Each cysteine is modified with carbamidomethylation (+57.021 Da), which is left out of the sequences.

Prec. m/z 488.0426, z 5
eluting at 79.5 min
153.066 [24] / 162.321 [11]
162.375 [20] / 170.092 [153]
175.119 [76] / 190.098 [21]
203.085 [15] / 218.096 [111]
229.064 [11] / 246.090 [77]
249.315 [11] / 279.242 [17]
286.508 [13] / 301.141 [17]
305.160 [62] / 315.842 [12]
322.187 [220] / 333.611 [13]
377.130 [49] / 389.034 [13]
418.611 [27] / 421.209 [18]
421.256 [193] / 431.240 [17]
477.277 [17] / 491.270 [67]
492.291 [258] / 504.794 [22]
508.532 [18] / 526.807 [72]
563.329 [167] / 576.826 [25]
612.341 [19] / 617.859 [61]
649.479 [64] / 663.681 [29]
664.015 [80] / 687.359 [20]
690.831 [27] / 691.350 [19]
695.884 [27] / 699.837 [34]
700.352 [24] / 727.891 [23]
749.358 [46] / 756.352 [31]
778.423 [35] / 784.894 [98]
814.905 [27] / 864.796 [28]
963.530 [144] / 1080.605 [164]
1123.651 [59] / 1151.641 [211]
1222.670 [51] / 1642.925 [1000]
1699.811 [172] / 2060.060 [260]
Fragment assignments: y1 (175.12) | int MA (203.09) | a2 (218.10) | b2-NH3 (229.06) | b2 (246.09) | y2-NH3 (305.16) | y2 (322.19) | b3 (377.13) | y3 (421.26) | y4 (492.29) | y5 (563.33) | y11-H2O 2+ (617.86) | y17 3+ (663.68) | y18 3+ (687.36) | y14 (1642.93) | y18 (2060.06)
Proposed peptide: NMMAACDPRHGRYLTVAAVFR, good, 90%
Calculated monoisotopic mass: 2435.1773 Da; Bonds covered: 9 of 20

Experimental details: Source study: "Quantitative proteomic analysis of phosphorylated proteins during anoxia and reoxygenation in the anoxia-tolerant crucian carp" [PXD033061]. The sample is from Carassius carassius. Sample conditions: material: brain; extract: phosphopeptides (TiO2 enrichment). Enzyme: trypsin. Source instrument: Q Exactive.